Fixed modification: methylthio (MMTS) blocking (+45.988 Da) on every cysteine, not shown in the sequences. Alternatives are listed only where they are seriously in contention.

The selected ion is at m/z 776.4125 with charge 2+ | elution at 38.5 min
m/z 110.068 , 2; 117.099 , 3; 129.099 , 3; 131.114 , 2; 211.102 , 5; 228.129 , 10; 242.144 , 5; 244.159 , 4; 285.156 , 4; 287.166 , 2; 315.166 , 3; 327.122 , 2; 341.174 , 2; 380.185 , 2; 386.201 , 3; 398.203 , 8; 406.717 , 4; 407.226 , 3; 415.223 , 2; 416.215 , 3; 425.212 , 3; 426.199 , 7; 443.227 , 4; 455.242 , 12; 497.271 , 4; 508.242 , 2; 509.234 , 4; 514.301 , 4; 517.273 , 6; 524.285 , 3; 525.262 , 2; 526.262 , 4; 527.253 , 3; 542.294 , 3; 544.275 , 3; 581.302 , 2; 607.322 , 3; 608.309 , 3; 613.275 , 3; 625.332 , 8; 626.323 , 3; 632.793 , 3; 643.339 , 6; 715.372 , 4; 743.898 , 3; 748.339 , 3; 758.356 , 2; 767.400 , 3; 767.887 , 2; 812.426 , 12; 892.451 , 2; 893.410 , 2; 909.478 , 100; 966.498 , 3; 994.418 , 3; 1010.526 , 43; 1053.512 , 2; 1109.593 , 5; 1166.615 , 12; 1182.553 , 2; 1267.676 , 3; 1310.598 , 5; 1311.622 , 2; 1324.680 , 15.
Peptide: VQGTGVTPPPTPSGTR (0.99)
Chemical formula: C66H110N20O23
Calculated mass: 1550.8053 Da
Precursor error: +3.3 ppm
Share of listed intensity explained: 70%
Bond coverage: 9 of 15
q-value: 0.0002
Species: Rattus norvegicus
Order not fixed by the main ion series: V1-Q2, P10-T11, P12-R16
Fragment matches:
517.273,y5
715.372,y7
812.426,y8
406.717,y8^2
909.478,y9
455.242,y9^2
1010.526,y10
1109.593,y11
1166.615,y12
1324.680,y14
285.156,b3
386.201,b4
443.227,b5
542.294,b6
643.339,b7
398.203,y8-NH3^2
892.451,y9-NH3
425.212,b5-H2O
426.199,b5-NH3
524.285,b6-H2O
525.262,b6-NH3
625.332,b7-H2O
514.301,a6
767.400,parent-H2O^2
315.166,internal-GTGV

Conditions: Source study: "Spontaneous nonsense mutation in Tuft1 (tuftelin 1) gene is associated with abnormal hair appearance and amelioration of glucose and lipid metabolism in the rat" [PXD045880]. Organism: Rattus norvegicus. Experimental condition: strain: BXH6 recombinant inbred; material: liver; genotype: Tuft1 nonsense mutant. Digested with trypsin. Fragmentation: HCD; instrument: Orbitrap Exploris 480.